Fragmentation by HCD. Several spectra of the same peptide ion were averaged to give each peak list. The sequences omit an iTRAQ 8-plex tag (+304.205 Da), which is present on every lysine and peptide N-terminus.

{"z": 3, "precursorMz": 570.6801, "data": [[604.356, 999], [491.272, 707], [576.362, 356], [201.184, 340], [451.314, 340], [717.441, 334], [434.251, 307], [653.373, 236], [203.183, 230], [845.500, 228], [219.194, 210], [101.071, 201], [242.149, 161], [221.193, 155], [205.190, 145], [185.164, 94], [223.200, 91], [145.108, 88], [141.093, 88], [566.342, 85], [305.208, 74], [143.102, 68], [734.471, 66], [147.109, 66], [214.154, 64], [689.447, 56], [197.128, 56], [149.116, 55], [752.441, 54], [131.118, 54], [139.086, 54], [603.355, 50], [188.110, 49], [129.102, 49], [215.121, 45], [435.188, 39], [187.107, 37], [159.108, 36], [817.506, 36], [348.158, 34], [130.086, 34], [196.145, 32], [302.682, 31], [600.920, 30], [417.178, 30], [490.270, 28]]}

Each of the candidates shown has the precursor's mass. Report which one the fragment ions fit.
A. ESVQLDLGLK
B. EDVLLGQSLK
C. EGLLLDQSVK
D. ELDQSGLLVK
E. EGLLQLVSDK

Best fit: E
Matched b and y ions: 2 for A, 2 for B, 5 for C, 2 for D and 9 for E.

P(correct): 99%
Peak annotations: b3 (604.356) | b2 (491.272) | a3 (576.362) | y1 (451.314) | b4 (717.441) | b1 (434.251) | y3 (653.373) | b5 (845.500) | imm(Q) (101.071) | LQ internal (242.149) | y2 (566.342) | cleaved tag (305.208) | LQ-CO internal (214.154) | a4 (689.447) | y4 (752.441) | VS internal (187.107) | VS-CO internal (159.108) | a5 (817.506)